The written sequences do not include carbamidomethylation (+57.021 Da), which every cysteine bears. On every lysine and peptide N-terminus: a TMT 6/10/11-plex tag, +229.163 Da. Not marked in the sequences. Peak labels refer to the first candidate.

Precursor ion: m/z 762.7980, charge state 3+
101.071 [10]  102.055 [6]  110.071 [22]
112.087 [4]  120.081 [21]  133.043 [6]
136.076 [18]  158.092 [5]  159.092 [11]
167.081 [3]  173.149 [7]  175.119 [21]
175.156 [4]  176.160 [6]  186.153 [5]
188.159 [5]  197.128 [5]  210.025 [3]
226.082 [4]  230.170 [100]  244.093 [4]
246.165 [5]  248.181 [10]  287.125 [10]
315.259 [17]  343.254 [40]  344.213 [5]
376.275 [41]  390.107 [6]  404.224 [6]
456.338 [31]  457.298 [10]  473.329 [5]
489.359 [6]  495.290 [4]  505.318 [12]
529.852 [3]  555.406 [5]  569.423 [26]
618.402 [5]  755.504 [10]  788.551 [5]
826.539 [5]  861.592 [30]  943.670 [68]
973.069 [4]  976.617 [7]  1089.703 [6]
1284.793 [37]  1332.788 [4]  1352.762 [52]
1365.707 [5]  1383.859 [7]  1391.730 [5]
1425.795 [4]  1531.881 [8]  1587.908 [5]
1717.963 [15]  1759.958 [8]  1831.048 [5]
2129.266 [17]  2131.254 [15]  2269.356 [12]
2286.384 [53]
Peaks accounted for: 376.28 = y1; 861.59 = y3; 976.62 = y4; 1089.70 = y5; 1332.79 = y7; 1531.88 = y9; 1717.96 = y10; 1831.05 = y11; 343.25 = b1; 456.34 = b2; 569.42 = b3; 755.50 = b4; 826.54 = b5; 1425.80 = b10; 315.26 = a1; 2286.38 = p; 101.07 = imm(Q); 102.06 = imm(E); 159.09 = imm(W); 230.17 = tag ion
Candidate: LLLWAQNELDQKK, firm, 99%
Mods: only the fixed ones
Calculated mass: 2285.3716 Da
Error: +0.3 ppm
Intensity explained: 48%
Cleavages seen: 10 of 12
Protein match: Glucose-induced degradation protein 8 homolog (GID8, Q9NWU2)
Precursor neutral mass: 2285.372 Da

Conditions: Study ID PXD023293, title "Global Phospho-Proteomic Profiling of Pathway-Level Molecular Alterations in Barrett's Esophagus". The sample was prepared from Homo sapiens. The digesting enzyme was trypsin. MS used: Q Exactive HF-X. Processing: isotope clusters collapsed and converted to charge 1; other peaks left as measured.